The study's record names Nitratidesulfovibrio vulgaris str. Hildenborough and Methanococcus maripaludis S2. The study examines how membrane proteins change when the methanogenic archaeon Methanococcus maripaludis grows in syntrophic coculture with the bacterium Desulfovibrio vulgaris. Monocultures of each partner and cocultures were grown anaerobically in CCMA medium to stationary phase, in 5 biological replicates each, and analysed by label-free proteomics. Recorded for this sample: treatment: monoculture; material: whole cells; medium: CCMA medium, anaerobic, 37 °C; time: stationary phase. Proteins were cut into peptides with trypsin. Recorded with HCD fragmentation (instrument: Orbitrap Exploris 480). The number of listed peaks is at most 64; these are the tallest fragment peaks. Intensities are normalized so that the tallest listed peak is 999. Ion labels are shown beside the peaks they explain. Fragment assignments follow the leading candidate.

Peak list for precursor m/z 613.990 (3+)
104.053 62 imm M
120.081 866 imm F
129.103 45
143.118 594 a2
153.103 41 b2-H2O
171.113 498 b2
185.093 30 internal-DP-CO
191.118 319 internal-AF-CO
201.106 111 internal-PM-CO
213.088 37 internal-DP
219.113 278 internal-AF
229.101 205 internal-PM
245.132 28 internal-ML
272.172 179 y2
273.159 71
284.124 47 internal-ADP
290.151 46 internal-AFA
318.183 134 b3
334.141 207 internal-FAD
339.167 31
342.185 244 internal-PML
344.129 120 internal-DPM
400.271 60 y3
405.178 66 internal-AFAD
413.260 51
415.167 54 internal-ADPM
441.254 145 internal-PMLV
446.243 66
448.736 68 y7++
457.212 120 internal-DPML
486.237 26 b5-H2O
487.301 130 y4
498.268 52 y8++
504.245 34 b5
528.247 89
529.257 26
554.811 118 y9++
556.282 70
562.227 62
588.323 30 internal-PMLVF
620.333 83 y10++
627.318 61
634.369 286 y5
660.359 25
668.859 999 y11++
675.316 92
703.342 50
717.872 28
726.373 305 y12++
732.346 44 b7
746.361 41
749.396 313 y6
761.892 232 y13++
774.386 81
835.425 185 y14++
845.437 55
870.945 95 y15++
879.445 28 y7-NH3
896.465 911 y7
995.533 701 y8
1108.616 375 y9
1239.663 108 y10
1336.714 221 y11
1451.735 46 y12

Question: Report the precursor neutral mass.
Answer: It comes to 1838.948 Da, via (m/z − 1.00728) × 3.

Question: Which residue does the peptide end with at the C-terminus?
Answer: Arginine, R.

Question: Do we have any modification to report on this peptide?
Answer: None.

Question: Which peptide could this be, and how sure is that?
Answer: VAFADPMLVFDFSKPR (high)

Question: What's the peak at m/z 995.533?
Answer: At m/z 995.533: y8, corresponding to the last 8 residues (VFDFSKPR), charge 1+.

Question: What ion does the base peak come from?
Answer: The peak at m/z 668.859 is assigned to y11++, which represents the last 11 residues (PMLVFDFSKPR), charge 2+.

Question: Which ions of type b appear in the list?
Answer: b2, b3, b5 and b7.

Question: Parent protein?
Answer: Methyl-coenzyme M reductase subunit alpha (mcrA, Q6LWZ5, Methanococcus maripaludis), residues 514 to 529.